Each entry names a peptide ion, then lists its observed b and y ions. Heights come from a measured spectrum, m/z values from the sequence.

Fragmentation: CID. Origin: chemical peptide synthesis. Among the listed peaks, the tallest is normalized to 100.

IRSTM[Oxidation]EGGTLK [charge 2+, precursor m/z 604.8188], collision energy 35
1) ion 260.197: 20 = y2
2) ion 475.287: 100 = y5
3) ion 734.350: 60 = b6
4) ion 939.445: 40 = y9
5) ion 949.441: 60 = b9
6) ion 1062.525: 100 = b10

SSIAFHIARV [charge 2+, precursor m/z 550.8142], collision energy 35
1) ion 175.071: 2 = b2
2) ion 274.187: 4 = y2
3) ion 288.155: 9 = b3
4) ion 298.187: 6 = y5^2+
5) ion 322.164: 3 = b6^2+
6) ion 345.224: 19 = y3
7) ion 359.193: 12 = b4
8) ion 371.722: 10 = y6^2+
9) ion 378.706: 1 = b7^2+
10) ion 407.240: 24 = y7^2+
11) ion 414.224: 5 = b8^2+
12) ion 458.309: 30 = y4
13) ion 463.782: 22 = y8^2+
14) ion 492.275: 100 = b9^2+
15) ion 506.261: 12 = b5
16) ion 507.298: 15 = y9^2+
17) ion 595.367: 53 = y5
18) ion 643.320: 14 = b6
19) ion 742.436: 48 = y6
20) ion 756.404: 13 = b7
21) ion 813.473: 29 = y7
22) ion 827.441: 5 = b8
23) ion 926.557: 4 = y8
24) ion 983.542: 3 = b9

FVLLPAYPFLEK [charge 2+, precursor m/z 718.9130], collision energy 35
1) ion 247.144: 8 = b2
2) ion 360.228: 23 = b3
3) ion 473.312: 19 = b4
4) ion 482.761: 9 = y8^2+
5) ion 539.303: 3 = y9^2+
6) ion 595.845: 2 = y10^2+
7) ion 633.361: 4 = y5
8) ion 641.402: 1 = b6
9) ion 796.424: 3 = y6
10) ion 804.465: 2 = b7
11) ion 867.461: 2 = y7
12) ion 964.514: 100 = y8
13) ion 1077.598: 7 = y9
14) ion 1190.682: 7 = y10

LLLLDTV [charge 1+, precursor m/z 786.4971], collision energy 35
1) ion 227.175: 6 = b2
2) ion 334.161: 2 = y3
3) ion 340.259: 36 = b3
4) ion 447.245: 9 = y4
5) ion 453.344: 25 = b4
6) ion 560.329: 26 = y5
7) ion 568.370: 55 = b5
8) ion 669.418: 100 = b6
9) ion 673.413: 1 = y6

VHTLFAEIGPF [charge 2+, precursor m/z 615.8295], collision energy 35
1) ion 237.135: 1 = b2
2) ion 263.139: 51 = y2
3) ion 320.160: 48 = y3
4) ion 338.182: 1 = b3
5) ion 433.245: 35 = y4
6) ion 451.266: 5 = b4
7) ion 484.764: 8 = b9^2+
8) ion 533.290: 14 = b10^2+
9) ion 562.287: 29 = y5
10) ion 598.335: 31 = b5
11) ion 633.324: 17 = y6
12) ion 669.372: 33 = b6
13) ion 780.393: 11 = y7
14) ion 798.414: 52 = b7
15) ion 893.477: 8 = y8
16) ion 911.499: 100 = b8
17) ion 968.520: 82 = b9
18) ion 994.524: 3 = y9
19) ion 1065.573: 2 = b10

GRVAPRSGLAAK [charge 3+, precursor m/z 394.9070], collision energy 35
1) ion 147.113: 10 = y1
2) ion 201.639: 2 = y4^2+
3) ion 214.130: 2 = b2
4) ion 218.150: 2 = y2
5) ion 319.198: 4 = b6^2+
6) ion 362.714: 2 = b7^2+
7) ion 384.235: 4 = b4
8) ion 435.761: 5 = y9^2+
9) ion 447.767: 7 = b9^2+
10) ion 459.293: 1 = y5
11) ion 483.286: 31 = b10^2+
12) ion 485.296: 7 = y10^2+
13) ion 518.804: 100 = b11^2+
14) ion 546.325: 2 = y6

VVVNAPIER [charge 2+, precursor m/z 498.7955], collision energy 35
1) ion 175.119: 2 = y1
2) ion 199.144: 34 = b2
3) ion 298.213: 17 = b3
4) ion 304.162: 2 = y2
5) ion 350.193: 2 = y6^2+
6) ion 399.727: 51 = y7^2+
7) ion 412.255: 12 = b4
8) ion 417.246: 3 = y3
9) ion 449.261: 12 = y8^2+
10) ion 483.293: 26 = b5
11) ion 514.298: 43 = y4
12) ion 585.336: 23 = y5
13) ion 699.378: 52 = y6
14) ion 798.447: 100 = y7
15) ion 822.472: 3 = b8
16) ion 897.515: 2 = y8

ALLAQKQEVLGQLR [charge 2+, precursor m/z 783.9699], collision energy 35
1) ion 288.203: 13 = y2
2) ion 298.213: 18 = b3
3) ion 369.250: 7 = b4
4) ion 416.262: 8 = y3
5) ion 441.756: 6 = b8^2+
6) ion 473.283: 39 = y4
7) ion 497.308: 13 = b5
8) ion 535.819: 5 = y9^2+
9) ion 576.343: 7 = b11^2+
10) ion 586.367: 32 = y5
11) ion 599.849: 12 = y10^2+
12) ion 625.403: 13 = b6
13) ion 635.367: 39 = y11^2+
14) ion 640.372: 3 = b12^2+
15) ion 685.436: 27 = y6
16) ion 691.909: 38 = y12^2+
17) ion 748.451: 10 = y13^2+
18) ion 753.462: 33 = b7
19) ion 814.478: 50 = y7
20) ion 882.504: 15 = b8
21) ion 942.537: 100 = y8
22) ion 981.573: 12 = b9
23) ion 1070.632: 60 = y9
24) ion 1094.657: 19 = b10
25) ion 1151.678: 5 = b11
26) ion 1198.690: 28 = y10
27) ion 1269.727: 12 = y11
28) ion 1279.737: 9 = b12
29) ion 1392.821: 7 = b13